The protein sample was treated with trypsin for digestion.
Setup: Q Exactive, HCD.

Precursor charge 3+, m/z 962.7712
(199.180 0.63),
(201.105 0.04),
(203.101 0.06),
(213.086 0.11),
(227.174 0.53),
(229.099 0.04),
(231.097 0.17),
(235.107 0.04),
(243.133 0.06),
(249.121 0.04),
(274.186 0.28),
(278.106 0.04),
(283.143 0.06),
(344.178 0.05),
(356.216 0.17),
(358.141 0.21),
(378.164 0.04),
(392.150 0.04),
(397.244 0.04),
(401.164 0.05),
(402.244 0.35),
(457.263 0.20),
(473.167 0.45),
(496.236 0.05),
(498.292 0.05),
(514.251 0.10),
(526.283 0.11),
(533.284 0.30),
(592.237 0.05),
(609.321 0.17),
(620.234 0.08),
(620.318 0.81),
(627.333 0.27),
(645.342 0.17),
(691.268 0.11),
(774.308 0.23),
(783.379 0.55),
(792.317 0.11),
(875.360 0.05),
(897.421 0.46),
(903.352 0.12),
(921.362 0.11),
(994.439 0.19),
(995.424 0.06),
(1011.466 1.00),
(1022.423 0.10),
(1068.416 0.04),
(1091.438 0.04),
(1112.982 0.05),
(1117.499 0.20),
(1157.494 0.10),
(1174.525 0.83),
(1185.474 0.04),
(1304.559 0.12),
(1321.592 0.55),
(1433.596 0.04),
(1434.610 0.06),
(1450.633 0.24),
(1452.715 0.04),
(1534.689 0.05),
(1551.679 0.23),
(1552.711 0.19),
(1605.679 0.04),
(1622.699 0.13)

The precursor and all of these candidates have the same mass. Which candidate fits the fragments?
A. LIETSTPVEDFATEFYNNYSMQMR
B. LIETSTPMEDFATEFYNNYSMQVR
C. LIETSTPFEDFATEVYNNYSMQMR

LIETSTPMEDFATEFYNNYSMQVR, listed as B. How many b and y ions match? 4 for A, 16 for B and 6 for C.

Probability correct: 99%
Annotation: y(2) 274.186; y(3) 402.244; y(4) 533.284; y(5) 620.318; y(6) 783.379; y(7) 897.421; y(8) 1011.466; y(9) 1174.525; y(10) 1321.592; y(11) 1450.633; y(12) 1551.679; b(2) 227.174; b(3) 356.216; b(4) 457.263; b(6) 645.342; b(10) 1117.499; y(8)-NH3 994.439; y(9)-NH3 1157.494; y(10)-NH3 1304.559; y(11)-NH3 1433.596; y(13)-NH3 1605.679; b(5)-H2O 526.283; b(6)-H2O 627.333; a(2) 199.180; int PM-CO 201.105; int ET-CO 203.101; int ET-H2O 213.086; int PM 229.099; int ET 231.097; int IE 243.133; int IET 344.178; int PME 358.141; int TEF 378.164; int PMED 473.167; int PMEDF 620.234; int PMEDFA 691.268; y(11)-NH3 isotope 1434.610